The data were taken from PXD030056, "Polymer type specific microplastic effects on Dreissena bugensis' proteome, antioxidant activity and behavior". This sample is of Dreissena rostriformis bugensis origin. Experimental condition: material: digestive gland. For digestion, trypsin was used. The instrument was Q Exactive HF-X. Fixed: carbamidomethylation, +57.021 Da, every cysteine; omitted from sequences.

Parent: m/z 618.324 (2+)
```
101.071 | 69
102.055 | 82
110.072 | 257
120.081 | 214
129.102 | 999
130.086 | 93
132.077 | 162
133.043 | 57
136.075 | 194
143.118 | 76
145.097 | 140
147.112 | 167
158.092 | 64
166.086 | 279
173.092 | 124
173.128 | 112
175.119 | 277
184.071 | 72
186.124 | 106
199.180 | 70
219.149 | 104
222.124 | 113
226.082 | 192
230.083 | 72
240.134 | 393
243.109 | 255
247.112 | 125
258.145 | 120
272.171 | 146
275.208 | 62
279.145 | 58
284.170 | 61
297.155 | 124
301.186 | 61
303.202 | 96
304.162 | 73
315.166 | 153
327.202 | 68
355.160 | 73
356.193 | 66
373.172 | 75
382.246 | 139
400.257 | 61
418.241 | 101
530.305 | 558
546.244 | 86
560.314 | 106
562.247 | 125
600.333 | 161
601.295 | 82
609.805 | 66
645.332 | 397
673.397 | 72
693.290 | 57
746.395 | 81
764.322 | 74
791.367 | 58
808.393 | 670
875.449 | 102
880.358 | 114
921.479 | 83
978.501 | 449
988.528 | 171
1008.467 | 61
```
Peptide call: EKGIYN(+0.98)GLNAR
Assignment confidence: near certain, 99%
Could also be: -
Modified residues: deamidation on N6 | Molecular formula: C53H86N16O18 | Theoretical neutral mass: 1234.6306 Da | Share of listed intensity explained: 38% | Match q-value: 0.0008 | Source protein: Jacalin-type lectin domain-containing protein (DPMN_031957, A0A9D4M326) | Residues: 311-321 | Neutral mass: 1234.633 Da | Residues the ladder does not order: E1-K2, G7-A10
Interpreted peaks: 102.055 is a1, 136.075 is imm Y, 158.092 is y1-17, 175.119 is y1, 240.134 is b2-18, 258.145 is b2, 297.155 is b3-18, 315.166 is b3, 356.193 is int. GLNA, 530.305 is y5, 609.805 is parent-17^2+, 645.332 is y6, 791.367 is y7-17, 808.393 is y7, 921.479 is y8, 978.501 is y9